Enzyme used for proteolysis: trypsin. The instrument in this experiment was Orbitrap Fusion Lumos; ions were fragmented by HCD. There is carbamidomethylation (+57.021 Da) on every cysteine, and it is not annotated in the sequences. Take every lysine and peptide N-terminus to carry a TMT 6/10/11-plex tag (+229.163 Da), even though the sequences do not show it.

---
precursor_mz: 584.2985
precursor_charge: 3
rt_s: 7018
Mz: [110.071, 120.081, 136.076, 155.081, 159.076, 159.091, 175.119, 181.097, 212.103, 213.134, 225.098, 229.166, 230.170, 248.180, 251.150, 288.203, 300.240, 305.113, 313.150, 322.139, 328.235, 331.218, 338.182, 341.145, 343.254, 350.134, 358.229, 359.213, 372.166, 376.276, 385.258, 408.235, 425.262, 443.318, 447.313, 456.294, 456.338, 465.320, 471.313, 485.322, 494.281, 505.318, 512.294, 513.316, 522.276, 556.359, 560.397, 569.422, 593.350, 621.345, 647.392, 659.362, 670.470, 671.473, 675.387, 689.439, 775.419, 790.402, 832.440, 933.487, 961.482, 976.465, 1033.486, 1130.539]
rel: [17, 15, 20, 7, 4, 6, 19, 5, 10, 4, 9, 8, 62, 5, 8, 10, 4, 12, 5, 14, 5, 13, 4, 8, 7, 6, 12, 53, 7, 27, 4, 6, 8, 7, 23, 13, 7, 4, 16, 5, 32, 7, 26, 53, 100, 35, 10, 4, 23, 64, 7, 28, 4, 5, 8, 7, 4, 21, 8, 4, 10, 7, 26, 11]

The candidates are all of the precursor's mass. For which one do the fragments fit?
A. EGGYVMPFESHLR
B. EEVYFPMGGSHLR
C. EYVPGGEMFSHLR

EYVPGGEMFSHLR, listed as C. A count of matched b and y ions gives 6 for A, 6 for B and 16 for C.

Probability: 99%
Annotated peaks: y1 175.12; y2 288.20; y3 425.26; y3²⁺ 213.13; y4 512.29; y5 659.36; y6 790.40; y8 976.47; y9 1033.49; y10 1130.54; b1 359.21; b2 522.28; b3 621.35; b5 775.42; b6 832.44; b7 961.48; y3-NH3 408.24; a1 331.22; a2 494.28; a3 593.35; a7 933.49; internal-PG 155.08; internal-PGG 212.10; internal-SH 225.10; internal-HL 251.15; internal-SHL 338.18; internal-PGGE 341.15; internal-FSH 372.17; imm. H 110.07; imm. F 120.08; imm. Y 136.08; whole tag 230.17